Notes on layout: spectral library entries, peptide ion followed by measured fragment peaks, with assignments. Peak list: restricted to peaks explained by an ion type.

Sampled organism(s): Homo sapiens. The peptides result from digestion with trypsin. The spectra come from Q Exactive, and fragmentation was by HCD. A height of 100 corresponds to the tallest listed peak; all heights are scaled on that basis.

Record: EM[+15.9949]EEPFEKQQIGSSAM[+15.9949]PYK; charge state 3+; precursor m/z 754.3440
129.103 <29> y1-H2O
136.077 <19> Y immonium
147.113 <11> y1
213.088 <19> b2-CH4SO
245.129 <16> int(PF)
259.072 <96> b2-H2O
261.125 <10> int(PY)
277.085 <33> b2
374.170 <36> int(EPF)
388.118 <71> b3-H2O
406.126 <15> b3
407.230 <65> y3
502.268 <20> int(PFEK)
517.159 <29> b4-H2O
535.172 <13> b4
608.277 <11> y5-NH3
677.341 <20> y12(2+)
712.332 <12> y6
758.386 <21> int(PFEKQQ)
792.388 <43> y8-CH4SO
799.368 <16> y7
800.367 <16> y7+i
815.398 <13> y14(2+)
831.927 <32> y15-CH4SO(2+)
832.427 <46> y15-CH4SO(2+)+i
855.420 <25> y15-NH3(2+)
856.388 <100> y8
863.927 <92> y15(2+)
905.465 <25> y9-CH4SO
919.454 <12> y16-H2O(2+)
969.464 <29> y9
1097.522 <14> y10
1225.579 <16> y11
1274.526 <13> b10-H2O
Confidence: almost certain

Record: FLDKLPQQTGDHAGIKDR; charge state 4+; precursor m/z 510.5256
110.072 <5> H immonium
120.081 <100> F immonium
175.119 <17> y1
226.119 <22> int(PQ)
230.114 <25> int(QT)
233.165 <48> a2
244.130 <20> b4-NH3(2+)
261.160 <10> b2
290.146 <5> y2
330.196 <4> y6(2+)
339.203 <14> int(LPQ)
354.177 <6> int(PQQ)
357.215 <20> int(LDK)
398.725 <19> y7(2+)
418.241 <6> y3
456.241 <5> y8(2+)
470.299 <10> int(LDKL)
474.908 <11> y13(3+)
484.750 <8> y9(2+)
512.606 <4> y14(3+)
526.270 <3> y10-H2O(2+)
535.272 <10> y10(2+)
555.303 <4> y15(3+)
588.350 <14> y5
590.294 <6> y11-H2O(2+)
590.793 <12> y11-NH3(2+)
593.647 <8> y16(3+)
599.305 <3> y11(2+)
599.806 <3> y11(2+)+i
617.369 <6> b5
627.279 <5> int(PQQTGD)
631.342 <4> y17(3+)
654.822 <10> y12-NH3(2+)
659.383 <15> y6
702.854 <11> y13-H2O(2+)
703.351 <14> y13-NH3(2+)
711.858 <53> y13(2+)
759.398 <3> y14-H2O(2+)
768.400 <9> y14(2+)
796.444 <12> y7
968.504 <4> y9
Confidence: almost certain

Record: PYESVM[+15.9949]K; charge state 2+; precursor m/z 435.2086
129.102 <29> y1-H2O
130.087 <10> y1-NH3
136.076 <17> Y immonium
147.113 <16> y1
230.150 <17> y2-CH4SO
233.129 <100> a2
247.112 <3> int(VM[+15.9949])
261.123 <30> b2
265.119 <5> int(YE-CO)
276.137 <6> y2-H2O
293.113 <5> int(YE)
294.148 <32> y2
298.140 <6> int(ESV-H2O)
316.149 <2> int(ESV)
329.218 <4> y3-CH4SO
334.144 <2> int(SVM[+15.9949])
362.133 <5> int(YES-H2O)
380.146 <6> int(YES)
390.166 <15> b3
393.216 <8> y3
403.208 <43> p-CH4SO(2+)
416.250 <15> y4-CH4SO
459.185 <6> b4-H2O
463.185 <3> int(ESVM[+15.9949])
477.197 <8> b4
480.249 <22> y4
545.293 <40> y5-CH4SO
548.273 <5> a5
558.256 <6> b5-H2O
576.265 <4> b5
591.280 <11> y5-H2O
609.292 <39> y5
708.357 <67> y6-CH4SO
754.348 <3> y6-H2O
772.355 <50> y6
Confidence: highly likely